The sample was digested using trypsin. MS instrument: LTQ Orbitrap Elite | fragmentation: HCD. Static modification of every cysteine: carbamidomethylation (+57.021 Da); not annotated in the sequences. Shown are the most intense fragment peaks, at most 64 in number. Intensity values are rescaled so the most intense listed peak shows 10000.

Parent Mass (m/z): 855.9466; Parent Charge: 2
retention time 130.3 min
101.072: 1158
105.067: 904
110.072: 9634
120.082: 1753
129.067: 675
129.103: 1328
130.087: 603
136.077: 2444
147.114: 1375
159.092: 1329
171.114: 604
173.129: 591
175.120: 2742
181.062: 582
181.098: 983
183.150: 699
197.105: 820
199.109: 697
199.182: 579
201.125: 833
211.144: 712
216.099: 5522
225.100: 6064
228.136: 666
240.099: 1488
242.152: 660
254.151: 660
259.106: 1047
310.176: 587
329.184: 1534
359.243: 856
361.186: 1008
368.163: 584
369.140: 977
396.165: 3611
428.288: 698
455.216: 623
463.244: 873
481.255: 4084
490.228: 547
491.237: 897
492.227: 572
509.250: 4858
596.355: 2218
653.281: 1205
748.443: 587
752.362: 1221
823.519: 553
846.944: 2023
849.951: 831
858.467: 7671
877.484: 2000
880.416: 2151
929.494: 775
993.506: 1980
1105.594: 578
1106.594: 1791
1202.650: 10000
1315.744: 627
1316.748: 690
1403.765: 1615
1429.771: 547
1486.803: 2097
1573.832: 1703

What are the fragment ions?
175.120 (y1 +R), 359.243 (y3 +IA), 748.443 (y6 +IFE), 877.484 (y7 +E), 1105.594 (y9 +LD), 1202.650 (y10 +P), 1315.744 (y11 +I), 1429.771 (y12 +N), 1486.803 (y13 +G), 1573.832 (y14 +S), 225.100 (b2 +HS), 396.165 (b4 +GN), 509.250 (b5 +I), 491.237 (b5-H2O), 492.227 (b5-NH3), 197.105 (a2), 481.255 (a5), 846.944 (precursor-H2O(2+)), 183.150 (internal-IP-CO), 211.144 (internal-IP), 228.136 (internal-NI), 259.106 (internal-SGN), 455.216 (internal-PLDE), 110.072 (H immonium), 120.082 (F immonium), 1316.748 (y11 iso1)

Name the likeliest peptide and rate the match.
HSGNIPLDEIFEIAR [almost certain, 99%]
Likely interfering peptide: SQIFSTAADNQPTVLIQVYEGER/3 at m/z 856.10, with 216.099 (b2), 329.184 (b3), 361.186 (y3), 490.228 (y4), 752.362 (y6), 880.416 (y7), 993.506 (y8), 1106.594 (y9), 1403.765 (y12)